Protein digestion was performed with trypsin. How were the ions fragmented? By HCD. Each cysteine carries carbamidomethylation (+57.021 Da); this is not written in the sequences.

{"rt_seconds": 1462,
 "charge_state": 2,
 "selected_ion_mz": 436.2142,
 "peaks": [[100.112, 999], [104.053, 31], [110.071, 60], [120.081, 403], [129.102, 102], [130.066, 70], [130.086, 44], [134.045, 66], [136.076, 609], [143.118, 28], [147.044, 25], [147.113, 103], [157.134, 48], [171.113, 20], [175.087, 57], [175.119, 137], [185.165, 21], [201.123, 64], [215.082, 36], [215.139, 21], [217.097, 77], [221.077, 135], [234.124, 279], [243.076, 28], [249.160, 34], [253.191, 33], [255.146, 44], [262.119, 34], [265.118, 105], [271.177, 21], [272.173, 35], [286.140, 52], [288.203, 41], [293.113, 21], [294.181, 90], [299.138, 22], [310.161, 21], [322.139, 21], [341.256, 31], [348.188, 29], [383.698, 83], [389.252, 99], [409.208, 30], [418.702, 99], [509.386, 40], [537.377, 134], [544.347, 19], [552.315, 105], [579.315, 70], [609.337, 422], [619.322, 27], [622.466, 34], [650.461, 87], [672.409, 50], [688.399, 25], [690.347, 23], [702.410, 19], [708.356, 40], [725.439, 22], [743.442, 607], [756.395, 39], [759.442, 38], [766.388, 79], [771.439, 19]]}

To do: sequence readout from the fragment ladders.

The neutral mass is 870.414 Da for the 2+ precursor at m/z 436.2142.

y series, C-terminal end first, starting from the mass of water plus a proton (19.018):
y1 147.113: +128.095 = K
y2 294.181: +147.068 = F
y3 409.208: +115.027 = D
y5 579.315: +170.107 = a gap that fits A + V, or G + L/I (order open)
y6 708.356: +129.041 = E
MH+ exceeds the last y ion by 163.07, corresponding to Y

Result: YE[170.107]DFK, incomplete where a mass is shown.

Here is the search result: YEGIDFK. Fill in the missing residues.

170.107 Da is GI, whose residues add up to 170.106.
Its calculated mass is 870.412 Da, and the precursor gives 870.414.

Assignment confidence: high, 98%
Peak labels:
147.113 → y1
294.181 → y2
409.208 → y3
579.315 → y5
708.356 → y6
293.113 → b2
129.102 → y1-H2O
130.086 → y1-NH3
690.347 → y6-H2O
265.118 → a2
322.139 → a3
286.140 → int GID
120.081 → F immonium
136.076 → Y immonium